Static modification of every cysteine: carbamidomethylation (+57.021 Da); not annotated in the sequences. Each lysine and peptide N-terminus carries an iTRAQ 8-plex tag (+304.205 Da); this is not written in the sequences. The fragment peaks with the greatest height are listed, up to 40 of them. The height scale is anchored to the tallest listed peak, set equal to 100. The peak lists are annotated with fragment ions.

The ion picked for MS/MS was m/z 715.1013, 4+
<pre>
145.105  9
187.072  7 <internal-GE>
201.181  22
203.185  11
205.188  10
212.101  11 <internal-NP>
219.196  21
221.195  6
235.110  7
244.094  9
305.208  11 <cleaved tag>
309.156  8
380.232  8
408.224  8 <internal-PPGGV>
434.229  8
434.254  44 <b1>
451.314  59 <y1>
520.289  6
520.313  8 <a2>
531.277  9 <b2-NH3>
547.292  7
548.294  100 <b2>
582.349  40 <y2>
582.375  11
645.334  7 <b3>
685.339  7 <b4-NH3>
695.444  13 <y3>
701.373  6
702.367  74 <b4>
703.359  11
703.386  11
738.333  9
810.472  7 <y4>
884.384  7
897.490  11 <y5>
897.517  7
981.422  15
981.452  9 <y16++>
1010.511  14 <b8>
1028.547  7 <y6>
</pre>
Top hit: ENPGPPGGVGSGEQDFMSDLMK, probability 0.99
PTMs: only the fixed ones | Molecular formula: C108[13C]14H193N31[15N]2O41S2 | Calculated mass: 2856.3884 Da | Backbone bonds with an ion: 12 of 21 | Protein match: Amyloid beta A4 precursor protein-binding family B member 1-interacting protein (APBB1IP, A0ABI7YKT7) | Organism: Felis catus | Measured neutral mass: 2856.376 Da | Order taken from the database: V9-F16

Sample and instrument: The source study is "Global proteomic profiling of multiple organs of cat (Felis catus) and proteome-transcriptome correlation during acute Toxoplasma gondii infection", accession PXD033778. Sample from Felis catus. Recorded for this sample: time: 7 days post-infection. The peptides come from proteins digested with trypsin. Instrument = TripleTOF 5600.